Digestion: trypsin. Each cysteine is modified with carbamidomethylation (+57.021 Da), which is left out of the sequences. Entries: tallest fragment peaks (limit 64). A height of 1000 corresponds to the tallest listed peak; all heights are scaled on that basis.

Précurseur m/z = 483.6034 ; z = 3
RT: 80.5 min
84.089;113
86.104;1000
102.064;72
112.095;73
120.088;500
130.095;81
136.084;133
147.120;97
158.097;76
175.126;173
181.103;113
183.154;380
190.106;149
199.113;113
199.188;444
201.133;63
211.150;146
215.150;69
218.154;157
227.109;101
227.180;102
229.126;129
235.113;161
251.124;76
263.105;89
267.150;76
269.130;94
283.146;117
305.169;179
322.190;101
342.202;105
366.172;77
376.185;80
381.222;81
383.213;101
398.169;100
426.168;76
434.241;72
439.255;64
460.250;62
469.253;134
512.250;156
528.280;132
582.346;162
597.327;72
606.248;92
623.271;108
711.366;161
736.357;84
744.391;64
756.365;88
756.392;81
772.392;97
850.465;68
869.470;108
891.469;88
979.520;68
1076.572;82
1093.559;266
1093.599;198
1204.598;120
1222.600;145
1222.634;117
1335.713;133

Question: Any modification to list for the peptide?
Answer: No, there is none to report.

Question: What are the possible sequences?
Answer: LIEPEREIFFR - secure

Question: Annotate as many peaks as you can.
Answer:
199.188  a2
1093.559  y8
305.169  y2-17
175.126  y1
582.346  y4
711.366  y5
512.250  internal EPER
469.253  y3
1335.713  y10
528.280  internal EREI
1204.598  y9-18
1222.634  y9
227.180  b2
383.213  internal PER
322.190  y2
1076.572  y8-17
158.097  y1-17
434.241  b7(2+)
850.465  y6-17
979.520  y7-17

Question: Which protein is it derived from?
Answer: NADP-specific glutamate dehydrogenase (gdhA, P55990, Helicobacter pylori), residues 50 to 60.

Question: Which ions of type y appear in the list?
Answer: y1, y2, y3, y4, y5, y8, y9 and y10.

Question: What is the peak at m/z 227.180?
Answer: m/z 227.180 is labelled b2, which refers to the first 2 residues (LI), charge 1+.

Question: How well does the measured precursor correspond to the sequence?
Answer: A theoretical m/z of 483.6014 puts the error at +4.2 ppm.